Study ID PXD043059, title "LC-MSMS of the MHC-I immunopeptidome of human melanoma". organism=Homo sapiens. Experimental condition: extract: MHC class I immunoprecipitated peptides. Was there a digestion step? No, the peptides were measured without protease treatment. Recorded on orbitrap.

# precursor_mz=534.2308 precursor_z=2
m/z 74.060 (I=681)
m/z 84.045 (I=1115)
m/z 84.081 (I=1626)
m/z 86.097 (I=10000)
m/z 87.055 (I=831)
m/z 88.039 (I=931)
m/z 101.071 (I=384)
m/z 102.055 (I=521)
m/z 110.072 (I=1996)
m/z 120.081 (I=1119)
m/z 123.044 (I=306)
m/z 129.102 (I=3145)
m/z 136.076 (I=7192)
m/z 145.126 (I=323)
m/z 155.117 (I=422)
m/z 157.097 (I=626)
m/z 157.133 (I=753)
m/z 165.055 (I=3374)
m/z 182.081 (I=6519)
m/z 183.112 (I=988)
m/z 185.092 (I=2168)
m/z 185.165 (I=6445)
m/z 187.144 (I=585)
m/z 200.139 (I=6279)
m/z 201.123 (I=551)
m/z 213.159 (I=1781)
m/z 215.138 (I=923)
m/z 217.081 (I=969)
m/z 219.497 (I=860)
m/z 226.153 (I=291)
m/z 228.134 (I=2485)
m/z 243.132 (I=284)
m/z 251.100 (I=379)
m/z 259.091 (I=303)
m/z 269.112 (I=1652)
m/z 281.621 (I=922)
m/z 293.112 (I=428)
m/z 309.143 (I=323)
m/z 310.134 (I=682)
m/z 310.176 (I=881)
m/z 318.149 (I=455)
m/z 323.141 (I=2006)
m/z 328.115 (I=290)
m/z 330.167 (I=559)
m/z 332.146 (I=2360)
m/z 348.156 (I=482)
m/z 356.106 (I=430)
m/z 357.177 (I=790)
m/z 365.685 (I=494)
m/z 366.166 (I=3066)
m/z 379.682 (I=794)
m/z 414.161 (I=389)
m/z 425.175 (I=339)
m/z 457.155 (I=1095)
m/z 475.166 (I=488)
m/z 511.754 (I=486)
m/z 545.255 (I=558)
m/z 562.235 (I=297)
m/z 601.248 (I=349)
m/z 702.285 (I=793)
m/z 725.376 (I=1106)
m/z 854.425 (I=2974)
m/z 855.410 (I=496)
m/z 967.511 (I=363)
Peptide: NIEEDTPSY (confidence 99%)
Theoretical neutral mass: 1066.4455 Da; Mass error: +1.5 ppm; Intensity explained: 53%; Backbone bonds with an ion: 6 of 8; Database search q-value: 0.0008; Stretches of unproven order: N1-I2, E4-D5
Peak labels:
182.08,y1
269.11,y2
366.17,y3
228.13,b2
357.18,b3
601.25,b5
702.29,b6
251.10,y2-H2O
348.16,y3-H2O
87.06,a1
200.14,a2
157.10,internal PS-CO
185.09,internal PS
215.14,internal IE-CO
217.08,internal DT
243.13,internal IE
259.09,internal EE
475.17,internal EEDT
74.06,Imm-T
84.05,Imm-E-H2O
86.10,Imm-L/I
88.04,Imm-D
102.06,Imm-E
136.08,Imm-Y